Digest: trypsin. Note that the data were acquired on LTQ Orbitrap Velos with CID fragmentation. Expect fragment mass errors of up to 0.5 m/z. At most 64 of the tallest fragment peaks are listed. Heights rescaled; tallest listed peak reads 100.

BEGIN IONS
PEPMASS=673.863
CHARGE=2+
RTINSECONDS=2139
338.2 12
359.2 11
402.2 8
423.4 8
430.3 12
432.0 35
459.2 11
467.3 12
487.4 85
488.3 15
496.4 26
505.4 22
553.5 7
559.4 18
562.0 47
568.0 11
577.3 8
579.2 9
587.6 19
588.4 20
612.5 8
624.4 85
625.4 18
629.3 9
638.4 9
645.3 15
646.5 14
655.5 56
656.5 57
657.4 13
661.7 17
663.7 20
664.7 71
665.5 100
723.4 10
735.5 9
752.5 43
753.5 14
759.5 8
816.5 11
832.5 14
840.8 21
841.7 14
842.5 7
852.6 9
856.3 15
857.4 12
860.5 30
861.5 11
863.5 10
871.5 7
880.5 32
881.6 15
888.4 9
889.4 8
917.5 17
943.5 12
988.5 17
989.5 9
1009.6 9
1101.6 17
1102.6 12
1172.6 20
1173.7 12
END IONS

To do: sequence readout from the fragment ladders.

The neutral mass calculated from the precursor m/z 673.863 and charge 2+ is 1345.711 Da.

y ions in order from the C-terminus, measured from water plus a proton (19.018):
y ion 359.2: +340.2 = a stretch of undetermined residues
y ion 430.3: +71.1 = A
y ion 487.4: +57.1 = G
y ion 624.4: +137.0 = H
y ion 752.5: +128.1 = K/Q
y ion 880.5: +128.0 = K/Q
y ion 1009.6: +129.1 = E
Step from the final y ion to the whole peptide (MH+): 337.1 = a stretch of undetermined residues

The b ladder begins at 1.007 (a proton) and is read from the N-terminus:
b ion 338.2: +337.2 = a stretch of undetermined residues
b ion 467.3: +129.1 = E
b ion 723.4: +256.1 = a gap consistent with K/Q + K/Q
b ion 860.5: +137.1 = H
b ion 917.5: +57.0 = G
b ion 988.5: +71.0 = A
b ion 1101.6: +113.1 = L/I
b ion 1172.6: +71.0 = A
Taking water and the last b ion from MH+ leaves 156.1 = R

These singly charged ions give only part of the sequence: {337.2}E(K/Q)(K/Q)HGALAR. L stands for leucine or isoleucine, which have the same mass.

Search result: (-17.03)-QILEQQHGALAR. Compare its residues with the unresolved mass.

- (-17.03)-QIL: calculated 337.200, observed 337.2
The whole peptide comes to 1345.710 Da, against 1345.711 measured.

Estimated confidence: 0.99
Explained peaks:
338.2,b3
359.2,y3
430.3,y4
467.3,b4
487.4,y5
488.3,y5 iso1
505.4,y9²⁺
562.0,y10²⁺
577.3,b5-H2O
624.4,y6
625.4,y6 iso1
664.7,precursor-H2O²⁺
723.4,b6
752.5,y7
753.5,y7 iso1
832.5,a7
860.5,b7
861.5,b7 iso1
863.5,y8-NH3
880.5,y8
881.6,y8 iso1
917.5,b8
988.5,b9
989.5,b9 iso1
1009.6,y9
1101.6,b10
1102.6,b10 iso1
1172.6,b11
1173.7,b11 iso1